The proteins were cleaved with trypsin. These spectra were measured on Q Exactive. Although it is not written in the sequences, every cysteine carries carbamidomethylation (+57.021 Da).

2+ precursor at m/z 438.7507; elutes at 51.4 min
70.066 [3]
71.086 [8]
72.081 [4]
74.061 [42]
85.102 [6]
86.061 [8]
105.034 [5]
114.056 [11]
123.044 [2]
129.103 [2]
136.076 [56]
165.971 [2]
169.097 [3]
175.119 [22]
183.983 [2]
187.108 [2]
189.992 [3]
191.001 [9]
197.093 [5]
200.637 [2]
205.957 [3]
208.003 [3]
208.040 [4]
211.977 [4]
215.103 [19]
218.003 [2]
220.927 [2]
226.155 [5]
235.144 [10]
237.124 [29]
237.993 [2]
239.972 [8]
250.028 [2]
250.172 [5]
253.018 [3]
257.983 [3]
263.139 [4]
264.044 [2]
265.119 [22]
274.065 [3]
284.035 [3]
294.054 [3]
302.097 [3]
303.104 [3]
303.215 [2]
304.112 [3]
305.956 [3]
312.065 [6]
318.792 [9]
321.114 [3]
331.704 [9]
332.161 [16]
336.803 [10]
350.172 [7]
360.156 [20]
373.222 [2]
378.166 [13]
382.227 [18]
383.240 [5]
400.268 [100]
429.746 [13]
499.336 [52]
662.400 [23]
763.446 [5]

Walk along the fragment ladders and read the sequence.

The precursor sits at m/z 438.7507 with charge 2+, so the neutral mass is 875.487 Da.

For the y series, read from the C-terminus and start from water plus a proton (19.018):
y1 175.119: +156.101 = R
y2 303.215: +128.096 = K
y3 400.268: +97.053 = P
y4 499.336: +99.068 = V
y5 662.400: +163.064 = Y
y6 763.446: +101.046 = T
Step from the final y ion to the whole peptide (MH+): 113.05 = A with the terminal +42.01

The b ladder begins at 1.007 (a proton) and is read from the N-terminus:
b1 114.056: +113.049 = A with the terminal +42.01
b2 215.103: +101.047 = T
b3 378.166: +163.063 = Y

The peptide (ac)-ATYVPKR is the match, with a theoretical mass of 875.487 Da.

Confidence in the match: 99%
Identified fragments: [(400.27, "y3"), (136.08, "imm(Y)"), (499.34, "y4"), (74.06, "imm(T)"), (237.12, "internal TY-CO"), (662.40, "y5"), (265.12, "internal TY"), (175.12, "y1"), (360.16, "b3-H2O"), (215.10, "b2"), (382.23, "y6++"), (378.17, "b3"), (429.75, "precursor-H2O++"), (114.06, "b1"), (235.14, "internal YV-CO"), (331.70, "y5++"), (86.06, "a1"), (350.17, "a3"), (197.09, "b2-H2O"), (763.45, "y6"), (226.16, "internal PK"), (383.24, "y3-NH3"), (250.17, "y4++"), (72.08, "imm(V)"), (263.14, "internal YV"), (70.07, "imm(P)"), (303.22, "y2"), (373.22, "y6-H2O++"), (187.11, "a2")]